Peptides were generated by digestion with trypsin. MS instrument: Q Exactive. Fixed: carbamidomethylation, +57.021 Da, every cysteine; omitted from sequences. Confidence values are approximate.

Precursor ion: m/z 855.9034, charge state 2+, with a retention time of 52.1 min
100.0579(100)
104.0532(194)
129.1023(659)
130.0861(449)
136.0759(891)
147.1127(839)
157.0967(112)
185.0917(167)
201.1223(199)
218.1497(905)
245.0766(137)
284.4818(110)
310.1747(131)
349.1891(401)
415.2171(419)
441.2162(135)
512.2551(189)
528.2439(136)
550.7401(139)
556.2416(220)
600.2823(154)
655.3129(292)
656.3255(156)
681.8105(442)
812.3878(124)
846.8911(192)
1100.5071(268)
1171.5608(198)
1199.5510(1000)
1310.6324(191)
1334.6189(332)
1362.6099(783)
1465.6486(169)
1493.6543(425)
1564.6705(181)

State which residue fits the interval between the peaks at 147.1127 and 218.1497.
Here the gap is 71.0370, a match for alanine (A) with its residue mass of 71.0371.

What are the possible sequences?
SPSEPTREESVYMAK, confident, 99%

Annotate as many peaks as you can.
m/z 147.1127: y1
m/z 218.1497: y2
m/z 349.1891: y3
m/z 512.2551: y4
m/z 1310.6324: y11
m/z 812.3878: y14²⁺
m/z 185.0917: b2
m/z 550.7401: b10²⁺
m/z 1199.5510: b11
m/z 600.2823: b11²⁺
m/z 1362.6099: b12
m/z 681.8105: b12²⁺
m/z 1493.6543: b13
m/z 1564.6705: b14
m/z 129.1023: y1-H2O
m/z 130.0861: y1-NH3
m/z 201.1223: y2-NH3
m/z 157.0967: a2
m/z 1171.5608: a11
m/z 1334.6189: a12
m/z 846.8911: prec-H2O²⁺
m/z 104.0532: immonium M
m/z 136.0759: immonium Y

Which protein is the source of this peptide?
14-3-3-like protein (SHCRBa_268_K21_F_230, A0A059Q2A9, Saccharum hybrid), residues 2 to 16; it is shared, with other genes numbering 1.

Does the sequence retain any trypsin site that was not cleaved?
1, namely after R7.